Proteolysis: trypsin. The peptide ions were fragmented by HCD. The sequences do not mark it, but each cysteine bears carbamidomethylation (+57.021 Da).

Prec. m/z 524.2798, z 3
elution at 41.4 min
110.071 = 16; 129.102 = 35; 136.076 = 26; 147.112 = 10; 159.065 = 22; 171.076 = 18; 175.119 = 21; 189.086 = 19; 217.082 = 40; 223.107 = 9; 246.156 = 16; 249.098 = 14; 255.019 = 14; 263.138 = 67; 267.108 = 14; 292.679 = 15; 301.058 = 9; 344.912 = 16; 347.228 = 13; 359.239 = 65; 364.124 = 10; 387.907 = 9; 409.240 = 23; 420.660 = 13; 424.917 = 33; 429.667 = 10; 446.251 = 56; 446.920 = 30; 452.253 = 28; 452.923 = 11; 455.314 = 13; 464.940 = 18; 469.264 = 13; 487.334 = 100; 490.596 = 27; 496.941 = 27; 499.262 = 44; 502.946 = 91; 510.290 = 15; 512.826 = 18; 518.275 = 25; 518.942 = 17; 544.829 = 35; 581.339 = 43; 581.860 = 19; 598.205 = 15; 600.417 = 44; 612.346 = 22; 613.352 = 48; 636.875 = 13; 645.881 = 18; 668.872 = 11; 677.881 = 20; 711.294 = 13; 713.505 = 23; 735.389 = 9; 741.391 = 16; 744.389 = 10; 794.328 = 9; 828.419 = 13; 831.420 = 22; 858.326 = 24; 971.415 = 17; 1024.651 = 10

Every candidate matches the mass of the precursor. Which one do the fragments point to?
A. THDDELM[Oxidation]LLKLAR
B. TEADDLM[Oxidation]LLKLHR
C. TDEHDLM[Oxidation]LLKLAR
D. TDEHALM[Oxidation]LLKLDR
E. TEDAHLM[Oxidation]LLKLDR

TDEHDLM[Oxidation]LLKLAR, choice C. Ion types: b and y; matched: 12 for A, 2 for B, 16 for C, 6 for D and 3 for E.

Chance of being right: 0.99
Peak labels:
- 110.071: immonium H
- 175.119: y1
- 189.086: a2
- 217.082: b2
- 246.156: y2
- 359.239: y3
- 409.240: y10^3
- 420.660: b7-H2O^2
- 429.667: b7^2
- 452.253: y11^3
- 487.334: y4
- 490.596: y12^3
- 502.946: p-CH4SO^3
- 512.826: y9-CH4SO^2
- 518.275: p-H2O^3
- 544.829: y9^2
- 598.205: b5
- 600.417: y5
- 613.352: y10^2
- 645.881: y11-CH4SO^2
- 668.872: y11-H2O^2
- 677.881: y11^2
- 711.294: b6
- 713.505: y6
- 735.389: y12^2
- 794.328: b7-CH4SO
- 858.326: b7
- 971.415: b8
- 1024.651: y9-CH4SO